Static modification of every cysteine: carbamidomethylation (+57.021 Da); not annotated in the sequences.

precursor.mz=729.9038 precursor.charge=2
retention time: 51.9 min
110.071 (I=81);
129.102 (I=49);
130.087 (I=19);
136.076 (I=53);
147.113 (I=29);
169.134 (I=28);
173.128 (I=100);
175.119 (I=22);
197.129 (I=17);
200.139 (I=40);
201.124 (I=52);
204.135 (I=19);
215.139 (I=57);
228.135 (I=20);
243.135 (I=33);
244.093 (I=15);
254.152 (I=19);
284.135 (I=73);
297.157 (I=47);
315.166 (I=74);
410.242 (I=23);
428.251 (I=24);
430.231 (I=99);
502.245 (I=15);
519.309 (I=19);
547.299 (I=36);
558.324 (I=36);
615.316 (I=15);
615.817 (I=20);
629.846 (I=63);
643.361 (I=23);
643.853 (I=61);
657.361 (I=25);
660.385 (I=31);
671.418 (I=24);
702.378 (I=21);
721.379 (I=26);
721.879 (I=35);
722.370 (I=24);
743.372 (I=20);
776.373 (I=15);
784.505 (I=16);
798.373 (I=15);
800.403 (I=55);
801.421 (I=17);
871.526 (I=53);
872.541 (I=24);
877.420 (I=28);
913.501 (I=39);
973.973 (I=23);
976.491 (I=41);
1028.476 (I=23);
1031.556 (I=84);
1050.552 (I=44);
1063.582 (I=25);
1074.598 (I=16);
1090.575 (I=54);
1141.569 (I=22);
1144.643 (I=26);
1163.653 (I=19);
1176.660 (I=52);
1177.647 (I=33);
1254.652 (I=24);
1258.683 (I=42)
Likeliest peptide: TVNLCSILKPGEK
How sure: 99%
Not ruled out: nothing close
PTMs: only the fixed ones
Share of listed intensity explained: 37%
From protein: Microtubule-actin cross-linking factor 1, isoforms 1/2/3/4 (Macf1, Q9QXZ0)
Annotation: 129.102 (y1-H2O), 130.087 (y1-NH3), 147.113 (y1), 173.128 (a2), 201.124 (b2), 297.157 (b3-H2O), 315.166 (b3), 410.242 (b4-H2O), 428.251 (b4), 430.231 (y4), 558.324 (y5), 629.846 (y11++), 671.418 (y6), 871.526 (y8), 1031.556 (y9), 1144.643 (y10), 1258.683 (y11)

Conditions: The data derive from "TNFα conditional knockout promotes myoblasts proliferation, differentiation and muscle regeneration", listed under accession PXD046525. The sample was prepared from Mus musculus. Sample details: material: primary myoblasts; genotype: floxed control (Tnf flox); time: 2 days differentiation; extract: cytoplasmic protein fraction. The proteins were cleaved with trypsin. Note that the data were acquired on Orbitrap Exploris 480 with HCD fragmentation.